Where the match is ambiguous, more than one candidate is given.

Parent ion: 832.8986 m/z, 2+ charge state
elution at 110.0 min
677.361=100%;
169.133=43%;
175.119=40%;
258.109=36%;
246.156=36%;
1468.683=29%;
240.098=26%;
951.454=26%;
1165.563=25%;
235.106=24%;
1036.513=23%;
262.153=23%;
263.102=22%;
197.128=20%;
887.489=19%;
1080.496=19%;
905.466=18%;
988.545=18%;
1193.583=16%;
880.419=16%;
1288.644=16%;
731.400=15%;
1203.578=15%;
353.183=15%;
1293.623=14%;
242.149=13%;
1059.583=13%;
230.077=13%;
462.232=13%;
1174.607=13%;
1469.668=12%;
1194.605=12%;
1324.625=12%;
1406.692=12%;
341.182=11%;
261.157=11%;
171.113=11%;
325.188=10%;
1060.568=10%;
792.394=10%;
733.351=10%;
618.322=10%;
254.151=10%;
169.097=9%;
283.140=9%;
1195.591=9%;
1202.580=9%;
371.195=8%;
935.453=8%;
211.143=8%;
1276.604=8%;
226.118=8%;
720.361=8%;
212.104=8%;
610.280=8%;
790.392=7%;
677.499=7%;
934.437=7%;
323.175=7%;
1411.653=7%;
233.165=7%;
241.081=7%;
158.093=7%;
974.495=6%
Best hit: PVGSMLEAFGVDTDAR - near certain, 99%
Modifications: none; Monoisotopic mass: 1663.7876 Da; Error: -3.0 ppm; Bonds covered: 11 of 15; Source protein: Glutamate synthase, 4Fe-4S protein, small subunit (gltD, Q1LI92); Taxon: Cupriavidus metallidurans; Order not shown by the fragments: P1-V2, G10-D12, T13-D14
Explained peaks: 175.119 (y1), 246.156 (y2), 462.232 (y4), 733.351 (y7), 880.419 (y8), 951.454 (y9), 1080.496 (y10), 1193.583 (y11), 1324.625 (y12), 1411.653 (y13), 1468.683 (y14), 197.128 (b2), 254.151 (b3), 341.182 (b4), 1203.578 (b12), 158.093 (y1-NH3), 934.437 (y9-NH3), 323.175 (b4-H2O), 169.133 (a2)

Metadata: The origin of the sample is Cupriavidus metallidurans CH34. Cleaved with trypsin. Tandem mass spectra were obtained on Orbitrap Exploris 480 by means of HCD fragmentation.